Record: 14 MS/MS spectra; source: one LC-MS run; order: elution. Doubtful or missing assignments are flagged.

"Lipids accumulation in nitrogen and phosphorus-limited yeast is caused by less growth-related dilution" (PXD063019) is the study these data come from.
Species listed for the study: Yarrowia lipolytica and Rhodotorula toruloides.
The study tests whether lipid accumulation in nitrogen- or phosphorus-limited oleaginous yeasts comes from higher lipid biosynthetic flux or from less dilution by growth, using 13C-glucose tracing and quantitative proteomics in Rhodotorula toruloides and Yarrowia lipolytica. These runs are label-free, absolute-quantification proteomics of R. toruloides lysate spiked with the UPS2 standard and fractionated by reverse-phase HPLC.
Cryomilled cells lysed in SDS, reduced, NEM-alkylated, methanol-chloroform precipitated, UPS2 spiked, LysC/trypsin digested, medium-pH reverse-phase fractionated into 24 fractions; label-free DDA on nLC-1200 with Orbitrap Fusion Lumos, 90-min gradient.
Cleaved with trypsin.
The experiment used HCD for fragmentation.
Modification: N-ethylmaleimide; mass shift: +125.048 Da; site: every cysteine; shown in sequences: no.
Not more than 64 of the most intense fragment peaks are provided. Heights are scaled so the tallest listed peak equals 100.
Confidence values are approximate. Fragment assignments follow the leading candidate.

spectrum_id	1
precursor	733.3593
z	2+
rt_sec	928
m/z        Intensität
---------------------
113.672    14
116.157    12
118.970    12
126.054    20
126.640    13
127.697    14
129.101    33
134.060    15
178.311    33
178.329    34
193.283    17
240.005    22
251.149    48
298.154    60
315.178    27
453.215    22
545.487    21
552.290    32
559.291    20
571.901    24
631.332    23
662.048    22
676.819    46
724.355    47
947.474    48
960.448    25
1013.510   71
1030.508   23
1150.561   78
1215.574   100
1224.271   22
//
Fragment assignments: 1013.510 (y10), 1215.574 (y12), 676.819 (y13++), 251.149 (b2), 453.215 (b4), 724.355 (p-H2O++)
Plausible peptides:
1. IHSDPSNAQANGVR (confidence 0.60)

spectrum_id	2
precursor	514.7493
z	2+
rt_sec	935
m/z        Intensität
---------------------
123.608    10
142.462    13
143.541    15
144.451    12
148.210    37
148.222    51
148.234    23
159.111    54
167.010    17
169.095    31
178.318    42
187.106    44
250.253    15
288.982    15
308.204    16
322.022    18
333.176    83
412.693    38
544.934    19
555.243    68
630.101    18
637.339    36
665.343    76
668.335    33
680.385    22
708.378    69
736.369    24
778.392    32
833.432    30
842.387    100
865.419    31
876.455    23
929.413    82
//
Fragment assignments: 555.243 (y5), 668.335 (y6), 842.387 (y8), 929.413 (y9), 187.106 (b2), 778.392 (y8-CH4SO), 412.693 (y8-H2O++), 865.419 (y9-CH4SO), 169.095 (b2-H2O), 159.111 (a2)
Plausible peptides:
1. VSSSLSSSM[Oxidation]K (confidence 0.90)

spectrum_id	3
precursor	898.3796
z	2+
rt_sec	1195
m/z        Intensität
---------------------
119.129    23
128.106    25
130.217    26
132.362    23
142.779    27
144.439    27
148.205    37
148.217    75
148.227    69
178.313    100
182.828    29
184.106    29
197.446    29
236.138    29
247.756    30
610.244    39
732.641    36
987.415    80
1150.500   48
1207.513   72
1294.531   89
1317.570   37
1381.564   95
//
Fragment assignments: 987.415 (y11), 1294.531 (y14), 1381.564 (y15), 1317.570 (y15-CH4SO)
Plausible peptides:
1. AGSQASSGYGGGTGM[Oxidation]YSGGK (confidence 0.90)

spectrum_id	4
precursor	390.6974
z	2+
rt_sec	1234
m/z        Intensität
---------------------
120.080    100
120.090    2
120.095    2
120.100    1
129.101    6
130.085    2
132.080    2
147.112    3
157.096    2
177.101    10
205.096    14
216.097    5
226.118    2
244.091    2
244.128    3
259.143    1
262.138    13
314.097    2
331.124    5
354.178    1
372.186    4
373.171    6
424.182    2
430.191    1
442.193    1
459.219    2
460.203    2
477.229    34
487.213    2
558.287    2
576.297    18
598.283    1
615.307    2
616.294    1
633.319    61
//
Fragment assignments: 147.112 (y1), 262.138 (y2), 477.229 (y4), 576.297 (y5), 633.319 (y6), 205.096 (b2), 129.101 (y1-H2O), 130.085 (y1-NH3), 244.128 (y2-H2O), 372.186 (y3-H2O), 373.171 (y3-NH3), 459.219 (y4-H2O), 460.203 (y4-NH3), 558.287 (y5-H2O), 615.307 (y6-H2O), 616.294 (y6-NH3), 177.101 (a2), 157.096 (internal-GV), 216.097 (internal-SQ), 244.091 (internal-QD), 331.124 (internal-SQD), 430.191 (internal-VSQD), 120.080 (F immonium)
Plausible peptides:
1. FGVSQDK (confidence 0.99)

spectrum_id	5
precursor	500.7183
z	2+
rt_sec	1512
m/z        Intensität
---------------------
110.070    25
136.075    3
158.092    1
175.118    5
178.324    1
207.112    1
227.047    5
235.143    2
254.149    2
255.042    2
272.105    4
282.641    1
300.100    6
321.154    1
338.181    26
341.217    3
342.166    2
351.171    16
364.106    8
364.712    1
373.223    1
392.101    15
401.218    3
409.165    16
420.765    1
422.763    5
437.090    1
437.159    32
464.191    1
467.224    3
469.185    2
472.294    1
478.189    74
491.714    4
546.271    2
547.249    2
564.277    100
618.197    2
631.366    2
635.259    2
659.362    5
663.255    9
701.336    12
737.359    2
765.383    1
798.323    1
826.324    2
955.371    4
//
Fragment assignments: 175.118 (y1), 338.181 (y2), 467.224 (y3), 564.277 (y4), 282.641 (y4++), 701.336 (y5), 351.171 (y5++), 300.100 (b2), 437.159 (b3), 663.255 (b5), 826.324 (b6), 158.092 (y1-NH3), 321.154 (y2-NH3), 546.271 (y4-H2O), 547.249 (y4-NH3), 342.166 (y5-H2O++), 272.105 (a2), 409.165 (a3), 635.259 (a5), 798.323 (a6), 491.714 (p-H2O++), 110.070 (H immonium), 136.075 (Y immonium)
Plausible peptides:
1. CAHPEYR (confidence 0.99)

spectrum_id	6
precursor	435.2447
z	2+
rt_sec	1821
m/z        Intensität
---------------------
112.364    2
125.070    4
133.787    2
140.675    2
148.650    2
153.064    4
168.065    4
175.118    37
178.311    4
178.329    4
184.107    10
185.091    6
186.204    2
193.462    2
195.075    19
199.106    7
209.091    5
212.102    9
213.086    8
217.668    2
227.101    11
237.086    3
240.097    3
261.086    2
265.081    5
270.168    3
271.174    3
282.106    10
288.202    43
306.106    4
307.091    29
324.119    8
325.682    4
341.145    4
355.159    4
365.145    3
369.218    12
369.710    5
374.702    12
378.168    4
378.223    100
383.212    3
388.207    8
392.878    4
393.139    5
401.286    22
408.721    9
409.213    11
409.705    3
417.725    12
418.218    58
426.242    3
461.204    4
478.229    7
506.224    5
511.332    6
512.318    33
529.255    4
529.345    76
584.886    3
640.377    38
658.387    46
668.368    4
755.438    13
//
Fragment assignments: 175.118 (y1), 288.202 (y2), 401.286 (y3), 529.345 (y4), 658.387 (y5), 755.438 (y6), 378.223 (y6++), 212.102 (b2), 341.145 (b3), 271.174 (y2-NH3), 511.332 (y4-H2O), 512.318 (y4-NH3), 640.377 (y5-H2O), 369.218 (y6-H2O++), 369.710 (y6-NH3++), 195.075 (b2-NH3), 324.119 (b3-NH3), 184.107 (a2), 426.242 (p-H2O++), 199.106 (internal-PE-CO), 209.091 (internal-PE-H2O), 227.101 (internal-PE), 355.159 (internal-PEQ)
Plausible peptides:
1. NPEQIIR (confidence 0.99)

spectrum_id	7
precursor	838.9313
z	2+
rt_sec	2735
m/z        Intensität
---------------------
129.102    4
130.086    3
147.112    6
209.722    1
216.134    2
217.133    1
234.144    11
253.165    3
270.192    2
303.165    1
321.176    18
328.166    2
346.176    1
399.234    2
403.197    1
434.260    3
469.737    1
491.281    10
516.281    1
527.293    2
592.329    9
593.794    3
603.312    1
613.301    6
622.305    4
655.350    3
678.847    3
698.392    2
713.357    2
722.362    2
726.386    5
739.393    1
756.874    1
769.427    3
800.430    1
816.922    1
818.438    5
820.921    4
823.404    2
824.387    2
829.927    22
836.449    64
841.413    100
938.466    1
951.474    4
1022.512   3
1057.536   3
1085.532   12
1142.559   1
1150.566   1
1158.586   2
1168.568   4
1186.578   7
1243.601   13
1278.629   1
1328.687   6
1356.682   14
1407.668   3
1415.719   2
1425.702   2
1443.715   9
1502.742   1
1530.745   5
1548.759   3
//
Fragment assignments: 147.112 (y1), 234.144 (y2), 321.176 (y3), 434.260 (y4), 491.281 (y5), 592.329 (y6), 739.393 (y7), 836.449 (y8), 951.474 (y9), 1022.512 (y10), 1150.566 (y11), 1278.629 (y12), 1407.668 (y13), 270.192 (b2), 399.234 (b3), 527.293 (b4), 655.350 (b5), 726.386 (b6), 841.413 (b7), 938.466 (b8), 469.737 (b8++), 1085.532 (b9), 1186.578 (b10), 593.794 (b10++), 1243.601 (b11), 622.305 (b11++), 1356.682 (b12), 678.847 (b12++), 1443.715 (b13), 722.362 (b13++), 1530.745 (b14), 129.102 (y1-H2O), 130.086 (y1-NH3), 216.134 (y2-H2O), 303.165 (y3-H2O), 818.438 (y8-H2O), 253.165 (b2-NH3), 823.404 (b7-H2O), 824.387 (b7-NH3), 1168.568 (b10-H2O), 613.301 (b11-H2O++), 1425.702 (b13-H2O), 713.357 (b13-H2O++), 756.874 (b14-H2O++), 698.392 (a6), 1057.536 (a9), 1158.586 (a10), 1328.687 (a12), 1415.719 (a13), 829.927 (p-H2O++), 328.166 (internal-PFT-H2O), 346.176 (internal-PFT), 403.197 (internal-PFTG), 516.281 (internal-PFTGL), 603.312 (internal-PFTGLS)
Plausible peptides:
1. LREQQADPFTGLSSK (confidence 0.99)

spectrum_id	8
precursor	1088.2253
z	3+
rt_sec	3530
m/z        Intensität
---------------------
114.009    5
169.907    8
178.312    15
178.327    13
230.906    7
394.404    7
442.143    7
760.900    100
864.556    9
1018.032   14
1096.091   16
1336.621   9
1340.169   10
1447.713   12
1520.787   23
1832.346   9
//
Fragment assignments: 1520.787 (y15), 760.900 (y15++), 1018.032 (y21++), 1096.091 (y23++), 1340.169 (y27++), 1447.713 (y29++)
Plausible peptides:
1. GVVLSQEETEGVTSGAVVPPGQAAPHPPTPTPR (confidence 0.60)

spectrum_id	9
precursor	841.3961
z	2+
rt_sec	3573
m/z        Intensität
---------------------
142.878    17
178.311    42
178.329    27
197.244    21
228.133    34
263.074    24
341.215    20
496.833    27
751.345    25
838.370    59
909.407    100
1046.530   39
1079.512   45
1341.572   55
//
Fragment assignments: 751.345 (y7), 838.370 (y8), 909.407 (y9), 1079.512 (y11), 1341.572 (y13), 228.133 (b3), 341.215 (b4)
Plausible peptides:
1. GGLIDM[Oxidation]GIASGAESMTR (confidence 0.90)

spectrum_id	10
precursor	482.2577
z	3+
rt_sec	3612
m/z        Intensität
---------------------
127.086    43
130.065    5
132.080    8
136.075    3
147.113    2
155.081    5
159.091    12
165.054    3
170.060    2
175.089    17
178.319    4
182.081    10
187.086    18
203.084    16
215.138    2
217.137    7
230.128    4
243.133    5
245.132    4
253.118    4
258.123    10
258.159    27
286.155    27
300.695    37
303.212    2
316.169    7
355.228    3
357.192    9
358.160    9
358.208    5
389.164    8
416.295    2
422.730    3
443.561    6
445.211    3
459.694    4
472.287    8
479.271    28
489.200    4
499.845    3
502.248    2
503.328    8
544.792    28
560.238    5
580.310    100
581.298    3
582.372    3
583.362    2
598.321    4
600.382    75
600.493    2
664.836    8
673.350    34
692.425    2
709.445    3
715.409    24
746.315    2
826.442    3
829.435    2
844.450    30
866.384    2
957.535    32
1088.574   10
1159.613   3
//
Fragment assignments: 147.113 (y1), 303.212 (y2), 416.295 (y3), 503.328 (y4), 600.382 (y5), 300.695 (y5++), 715.409 (y6), 358.208 (y6++), 844.450 (y7), 422.730 (y7++), 957.535 (y8), 479.271 (y8++), 1088.574 (y9), 544.792 (y9++), 1159.613 (y10), 580.310 (y10++), 673.350 (y11++), 286.155 (b2), 357.192 (b3), 582.372 (y5-H2O), 826.442 (y7-H2O), 664.836 (y11-NH3++), 258.159 (a2), 175.089 (internal-AM-CO), 203.084 (internal-AM), 215.138 (internal-LE-CO), 217.137 (internal-ML-CO), 230.128 (internal-WA-CO), 243.133 (internal-LE), 245.132 (internal-ML), 258.123 (internal-WA), 316.169 (internal-AML), 358.160 (internal-LED), 389.164 (internal-WAM), 445.211 (internal-AMLE), 489.200 (internal-MLED), 502.248 (internal-WAML), 159.091 (W immonium)
Plausible peptides:
1. VWAMLEDPSLRK (confidence 0.99)

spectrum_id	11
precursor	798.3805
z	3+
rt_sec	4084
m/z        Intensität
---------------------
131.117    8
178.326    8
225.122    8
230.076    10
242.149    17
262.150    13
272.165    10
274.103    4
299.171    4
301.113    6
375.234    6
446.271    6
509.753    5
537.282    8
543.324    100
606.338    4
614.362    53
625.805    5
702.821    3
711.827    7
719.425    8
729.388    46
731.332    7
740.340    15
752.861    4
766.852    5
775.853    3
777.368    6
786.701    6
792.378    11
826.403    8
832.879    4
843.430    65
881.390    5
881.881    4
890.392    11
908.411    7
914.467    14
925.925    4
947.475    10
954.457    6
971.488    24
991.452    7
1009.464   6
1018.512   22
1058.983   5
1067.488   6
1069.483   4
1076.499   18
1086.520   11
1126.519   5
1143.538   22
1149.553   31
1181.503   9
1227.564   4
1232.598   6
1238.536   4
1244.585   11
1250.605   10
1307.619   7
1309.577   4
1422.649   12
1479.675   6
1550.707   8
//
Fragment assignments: 262.150 (y2), 375.234 (y3), 446.271 (y4), 543.324 (y5), 272.165 (y5++), 614.362 (y6), 729.388 (y7), 843.430 (y8), 914.467 (y9), 971.488 (y10), 1086.520 (y11), 1143.538 (y12), 1244.585 (y13), 991.452 (y19++), 1076.499 (y21++), 242.149 (b2), 299.171 (b3), 606.338 (b6), 719.425 (b7), 947.475 (b8), 1018.512 (b9), 1149.553 (b10), 1250.605 (b11), 625.805 (b11++), 1307.619 (b12), 1422.649 (b13), 711.827 (b13++), 1479.675 (b14), 740.340 (b14++), 1550.707 (b15), 775.853 (b15++), 832.879 (b16++), 890.392 (b17++), 826.403 (y8-NH3), 954.457 (y10-NH3), 1069.483 (y11-NH3), 1126.519 (y12-NH3), 1227.564 (y13-NH3), 1067.488 (y21-H2O++), 225.122 (b2-NH3), 1232.598 (b11-H2O), 702.821 (b13-H2O++), 731.332 (b14-H2O++), 766.852 (b15-H2O++), 881.390 (b17-H2O++), 881.881 (b17-NH3++), 792.378 (p-H2O+++), 230.076 (internal-ND), 274.103 (internal-TGD), 301.113 (internal-AND)
Plausible peptides:
1. LQGLGHLCAMTGDGANDAPALSR (confidence 0.99)

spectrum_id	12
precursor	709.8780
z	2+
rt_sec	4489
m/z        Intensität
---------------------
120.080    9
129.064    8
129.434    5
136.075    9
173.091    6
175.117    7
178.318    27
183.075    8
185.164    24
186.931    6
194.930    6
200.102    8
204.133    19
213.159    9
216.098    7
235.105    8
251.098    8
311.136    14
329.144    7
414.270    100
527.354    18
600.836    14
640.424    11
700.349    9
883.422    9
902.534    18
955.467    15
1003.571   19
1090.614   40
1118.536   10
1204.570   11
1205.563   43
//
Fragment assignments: 204.133 (y2), 414.270 (y4), 527.354 (y5), 902.534 (y8), 1003.571 (y9), 1090.614 (y10), 329.144 (b3), 600.836 (y11-H2O++), 183.075 (b2-H2O), 311.136 (b3-H2O), 173.091 (a2), 200.102 (internal-AQ), 216.098 (internal-QS), 120.080 (F immonium)
Plausible peptides:
1. EAQSTDFLLPIGK (confidence 0.99)

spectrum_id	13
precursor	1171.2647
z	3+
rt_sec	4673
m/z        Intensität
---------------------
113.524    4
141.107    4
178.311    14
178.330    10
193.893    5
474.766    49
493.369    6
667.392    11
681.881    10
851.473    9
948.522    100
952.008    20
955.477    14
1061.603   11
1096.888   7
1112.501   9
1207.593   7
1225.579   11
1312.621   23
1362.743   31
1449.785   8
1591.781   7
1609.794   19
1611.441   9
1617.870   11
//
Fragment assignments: 667.392 (y7), 851.473 (y9), 948.522 (y10), 474.766 (y10++), 1061.603 (y11), 1362.743 (y14), 681.881 (y14++), 1449.785 (y15), 1617.870 (y17), 952.008 (y20++), 1112.501 (b11), 1225.579 (b12), 1312.621 (b13), 1609.794 (b16), 1207.593 (b12-H2O), 1591.781 (b16-H2O)
Plausible peptides:
1. AVHTPSESAMTLSPSLPTSPASPGFIPPSPAPVAGR (confidence 0.90)

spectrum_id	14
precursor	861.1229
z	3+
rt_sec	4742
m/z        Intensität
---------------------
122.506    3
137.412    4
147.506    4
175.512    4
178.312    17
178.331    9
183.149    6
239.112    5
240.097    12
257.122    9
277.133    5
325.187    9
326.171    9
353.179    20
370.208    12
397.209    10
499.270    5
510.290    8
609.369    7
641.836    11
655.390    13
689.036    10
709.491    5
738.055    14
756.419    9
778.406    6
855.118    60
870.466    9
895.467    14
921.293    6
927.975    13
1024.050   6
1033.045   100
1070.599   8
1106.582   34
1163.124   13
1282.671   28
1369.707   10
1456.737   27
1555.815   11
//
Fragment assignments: 655.390 (y6), 1070.599 (y10), 1282.671 (y12), 641.836 (y12++), 1369.707 (y13), 1456.737 (y14), 1555.815 (y15), 778.406 (y15++), 870.466 (y17++), 927.975 (y18++), 1033.045 (y20++), 1106.582 (y21++), 738.055 (y21+++), 1163.124 (y22++), 257.122 (b2), 370.208 (b3), 1024.050 (y20-H2O++), 239.112 (b2-H2O), 240.097 (b2-NH3), 353.179 (b3-NH3), 499.270 (b4-H2O), 895.467 (b8-H2O), 855.118 (p-H2O+++), 326.171 (internal-PID), 397.209 (internal-PIDA), 510.290 (internal-PIDAI)
Plausible peptides:
1. QQIFPIDAIVSSPDSNLTPTGPRK (confidence 0.90)